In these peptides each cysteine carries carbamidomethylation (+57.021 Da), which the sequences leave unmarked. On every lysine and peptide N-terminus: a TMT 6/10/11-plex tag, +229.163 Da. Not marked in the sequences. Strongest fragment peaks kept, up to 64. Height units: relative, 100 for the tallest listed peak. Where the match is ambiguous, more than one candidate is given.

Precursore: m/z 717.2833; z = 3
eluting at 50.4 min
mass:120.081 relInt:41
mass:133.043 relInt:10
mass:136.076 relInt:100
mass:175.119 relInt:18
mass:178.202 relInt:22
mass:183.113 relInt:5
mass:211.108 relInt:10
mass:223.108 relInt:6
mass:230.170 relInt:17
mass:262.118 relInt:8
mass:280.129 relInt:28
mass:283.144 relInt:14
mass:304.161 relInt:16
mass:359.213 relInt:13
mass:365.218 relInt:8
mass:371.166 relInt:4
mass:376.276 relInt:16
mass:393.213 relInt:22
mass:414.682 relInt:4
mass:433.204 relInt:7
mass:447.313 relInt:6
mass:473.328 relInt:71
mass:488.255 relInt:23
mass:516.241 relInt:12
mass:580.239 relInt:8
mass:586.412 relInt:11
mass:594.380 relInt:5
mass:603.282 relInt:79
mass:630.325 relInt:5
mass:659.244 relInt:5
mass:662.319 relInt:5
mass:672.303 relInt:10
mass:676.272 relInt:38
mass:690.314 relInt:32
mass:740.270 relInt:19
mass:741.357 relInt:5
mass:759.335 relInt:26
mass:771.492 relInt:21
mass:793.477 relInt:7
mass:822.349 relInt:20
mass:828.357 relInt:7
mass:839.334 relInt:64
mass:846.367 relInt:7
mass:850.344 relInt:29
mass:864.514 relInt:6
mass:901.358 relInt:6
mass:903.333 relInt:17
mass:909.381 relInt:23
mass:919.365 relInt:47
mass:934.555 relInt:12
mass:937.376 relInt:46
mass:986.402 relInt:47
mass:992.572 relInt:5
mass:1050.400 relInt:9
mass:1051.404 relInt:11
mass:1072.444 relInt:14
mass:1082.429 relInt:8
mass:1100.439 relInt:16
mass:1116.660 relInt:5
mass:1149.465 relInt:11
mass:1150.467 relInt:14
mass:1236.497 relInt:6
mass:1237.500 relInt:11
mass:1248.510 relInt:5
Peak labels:
136.08	imm Y
603.28	b3+
839.33	y6-CH4SO+
919.37	b6-H2O+
986.40	y7-CH4SO+
937.38	b6+
120.08	imm F
676.27	y5-CH4SO+
690.31	b4+
850.34	b5+
488.26	b2+
909.38	a6+
822.35	a5+
740.27	y5+
175.12	y1+
903.33	y6+
230.17	tag ion
304.16	y2+
1100.44	b7+
1072.44	a7+
1150.47	y8-CH4SO+ isotope
359.21	b1+
516.24	y4-CH4SO+
1051.40	y7+ isotope
1149.47	y8-CH4SO+
672.30	b4-H2O+
133.04	imm C(cam)
1050.40	y7+
580.24	y4+
1082.43	b7-H2O+
433.20	y3+
1236.50	y9-CH4SO+
662.32	a4+
Peptide call: EEDSCSYFYCM(ox)EER
Assignment confidence: near certain
Mods: oxidation on M11 | Chemical formula: C86[13C]4H129N20[15N]O34S3 | Error: +0.1 ppm | Source protein: Murinoglobulin-1 (Mug1, P28665) | Protein positions: 417-430

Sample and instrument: In terms of species, the sample is from Mus musculus. Digested with trypsin. Note that the data were acquired on Orbitrap Fusion Lumos with HCD fragmentation.